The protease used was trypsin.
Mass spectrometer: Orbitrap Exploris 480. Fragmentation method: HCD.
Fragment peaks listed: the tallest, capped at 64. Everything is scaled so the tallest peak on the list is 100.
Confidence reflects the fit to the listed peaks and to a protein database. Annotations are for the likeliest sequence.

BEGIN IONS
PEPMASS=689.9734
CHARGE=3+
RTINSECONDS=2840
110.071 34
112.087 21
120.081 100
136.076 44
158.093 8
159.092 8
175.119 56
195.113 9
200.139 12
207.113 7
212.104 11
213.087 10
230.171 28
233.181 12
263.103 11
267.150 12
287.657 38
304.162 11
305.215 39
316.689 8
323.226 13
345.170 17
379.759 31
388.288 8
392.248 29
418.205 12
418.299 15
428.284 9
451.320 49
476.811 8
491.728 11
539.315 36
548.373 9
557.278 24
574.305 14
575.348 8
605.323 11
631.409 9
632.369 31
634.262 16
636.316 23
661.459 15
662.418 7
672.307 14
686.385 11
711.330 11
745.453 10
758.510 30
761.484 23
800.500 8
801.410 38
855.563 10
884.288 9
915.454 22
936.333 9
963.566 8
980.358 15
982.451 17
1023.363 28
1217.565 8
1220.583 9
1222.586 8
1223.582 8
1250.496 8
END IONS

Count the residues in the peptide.
Residues: 14.

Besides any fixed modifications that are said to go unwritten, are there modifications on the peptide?
Yes, it carries a TMTpro tag on the N-terminus and methylthio (MMTS) blocking on C8.

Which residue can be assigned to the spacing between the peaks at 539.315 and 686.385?
The residue mass of phenylalanine (F) is 147.068, which matches the gap of 147.070.

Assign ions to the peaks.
[(175.119, "y1 +R"), (304.162, "y2 +E"), (574.305, "y4 +NR"), (287.657, "y4++"), (345.170, "y5++ +D"), (634.262, "y10++"), (392.248, "b1 +(+304.21)-S"), (539.315, "b2 +F"), (686.385, "b3 +F"), (801.410, "b4 +D"), (915.454, "b5 +N"), (158.093, "y1-NH3"), (557.278, "y4-NH3"), (672.307, "y5-NH3"), (936.333, "y7-NH3"), (1023.363, "y8-NH3"), (1250.496, "y10-NH3"), (263.103, "int(FD)"), (112.087, "Imm-R-NH3"), (120.081, "Imm-F"), (305.215, "cleaved tag")]

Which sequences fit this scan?
(+304.21)-SFFDNISC(+45.99)DDNRER 99%

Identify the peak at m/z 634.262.
m/z 634.262 = y10++; the last 10 residues (NISCDDNRER), charge 2+.

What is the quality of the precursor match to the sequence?
The theoretical value, m/z 689.9776, yields a relative error of -6.1 ppm.

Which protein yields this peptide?
Protein LSM14 homolog A (LSM14A, Q8ND56), residues 368 to 381.

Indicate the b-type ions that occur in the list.
b1, b2, b3, b4 and b5.